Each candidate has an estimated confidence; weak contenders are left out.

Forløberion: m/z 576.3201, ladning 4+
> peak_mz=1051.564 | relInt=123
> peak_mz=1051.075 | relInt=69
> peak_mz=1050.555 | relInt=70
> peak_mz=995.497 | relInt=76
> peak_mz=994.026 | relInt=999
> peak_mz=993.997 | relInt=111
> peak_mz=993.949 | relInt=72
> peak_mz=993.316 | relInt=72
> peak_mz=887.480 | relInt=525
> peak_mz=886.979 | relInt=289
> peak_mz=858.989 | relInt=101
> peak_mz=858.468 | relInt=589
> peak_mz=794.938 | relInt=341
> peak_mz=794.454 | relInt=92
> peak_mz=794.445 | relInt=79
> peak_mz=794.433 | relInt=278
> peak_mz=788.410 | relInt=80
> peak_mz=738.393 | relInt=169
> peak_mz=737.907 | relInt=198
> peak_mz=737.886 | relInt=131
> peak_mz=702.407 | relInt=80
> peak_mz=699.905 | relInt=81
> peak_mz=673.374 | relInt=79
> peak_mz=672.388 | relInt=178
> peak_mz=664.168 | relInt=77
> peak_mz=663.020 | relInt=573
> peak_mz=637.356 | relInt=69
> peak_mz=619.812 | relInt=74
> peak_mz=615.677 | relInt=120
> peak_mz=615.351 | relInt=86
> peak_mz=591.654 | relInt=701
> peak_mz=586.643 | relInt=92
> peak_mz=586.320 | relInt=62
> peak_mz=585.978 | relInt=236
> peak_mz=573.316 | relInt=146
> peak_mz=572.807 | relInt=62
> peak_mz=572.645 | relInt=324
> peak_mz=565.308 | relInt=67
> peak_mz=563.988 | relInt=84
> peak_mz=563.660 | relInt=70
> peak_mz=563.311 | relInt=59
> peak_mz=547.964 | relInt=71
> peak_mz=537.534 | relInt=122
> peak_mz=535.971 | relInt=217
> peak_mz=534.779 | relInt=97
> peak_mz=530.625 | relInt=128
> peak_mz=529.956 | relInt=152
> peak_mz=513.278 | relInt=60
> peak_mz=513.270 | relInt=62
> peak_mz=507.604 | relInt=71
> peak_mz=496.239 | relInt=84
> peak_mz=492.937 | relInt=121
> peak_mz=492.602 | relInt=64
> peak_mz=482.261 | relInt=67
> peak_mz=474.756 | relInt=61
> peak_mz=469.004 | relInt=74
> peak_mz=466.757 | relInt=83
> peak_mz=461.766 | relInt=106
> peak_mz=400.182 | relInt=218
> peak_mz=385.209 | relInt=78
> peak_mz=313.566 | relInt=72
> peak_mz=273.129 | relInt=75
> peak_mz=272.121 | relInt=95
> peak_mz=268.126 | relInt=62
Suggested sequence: AKDVKFGADARALMLQGVDLLA
Reliability: fairly high, 90%
Modified residues: none | Error: -0.1 ppm | Explained intensity: 56% | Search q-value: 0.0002 | Source protein: 60 kDa heat shock protein, mitochondrial (Hspd1, P63038) | Position in protein: 27-48 | Organism: Mus musculus | Order not shown by the fragments: A1-L13, V18-D19, L21-A22
Labelled peaks: 672.388 is b13(2+) | 737.886 is b14(2+) | 794.433 is b15(2+) | 529.956 is b15(3+) | 858.468 is b16(2+) | 572.645 is b16(3+) | 886.979 is b17(2+) | 591.654 is b17(3+) | 994.026 is b19(2+) | 663.020 is b19(3+) | 1050.555 is b20(2+) | 385.209 is internal GVDL | 400.182 is internal QGVD | 738.393 is b14(2+) M+1 | 794.938 is b15(2+) M+1 | 887.480 is b17(2+) M+1

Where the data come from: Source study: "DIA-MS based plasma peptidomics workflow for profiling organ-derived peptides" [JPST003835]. Species of origin: Mus musculus. Sample details: material: kidney; extract: endogenous peptide extract. Digestion enzyme: none used. Which instrument? timsTOF HT.